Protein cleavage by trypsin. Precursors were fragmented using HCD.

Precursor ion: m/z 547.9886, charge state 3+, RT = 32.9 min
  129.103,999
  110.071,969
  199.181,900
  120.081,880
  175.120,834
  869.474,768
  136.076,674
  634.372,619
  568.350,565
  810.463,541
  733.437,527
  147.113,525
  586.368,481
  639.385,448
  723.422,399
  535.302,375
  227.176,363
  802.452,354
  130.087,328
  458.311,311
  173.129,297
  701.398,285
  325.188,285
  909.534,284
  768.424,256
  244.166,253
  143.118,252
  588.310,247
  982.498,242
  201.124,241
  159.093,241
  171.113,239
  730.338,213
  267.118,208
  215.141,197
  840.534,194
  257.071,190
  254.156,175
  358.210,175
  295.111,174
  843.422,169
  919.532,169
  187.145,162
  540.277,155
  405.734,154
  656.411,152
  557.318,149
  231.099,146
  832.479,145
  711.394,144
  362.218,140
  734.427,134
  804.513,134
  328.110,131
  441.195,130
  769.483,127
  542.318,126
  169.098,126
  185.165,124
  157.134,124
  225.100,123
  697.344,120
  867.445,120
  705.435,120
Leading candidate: (pyro)-QRAPVVVVSHQAVLR
P(correct): 0.99
Theoretical neutral mass: 1640.9475 Da
Precursor mass error: -2.1 ppm
Share of listed intensity explained: 31%
Cleavages seen: 8 of 14
Neutral mass: 1640.944 Da
Fragment matches: 175.120 is y1 +R; 458.311 is y4 +AVL; 586.368 is y5 +Q; 723.422 is y6 +H; 362.218 is y6^2; 810.463 is y7 +S; 405.734 is y7^2; 909.534 is y8 +V; 535.302 is b5; 634.372 is b6 +V; 733.437 is b7 +V; 919.532 is b9 +VS; 734.427 is b14^2; 358.210 is b7-H2O^2; 542.318 is precursor-NH3^3; 110.071 is immonium H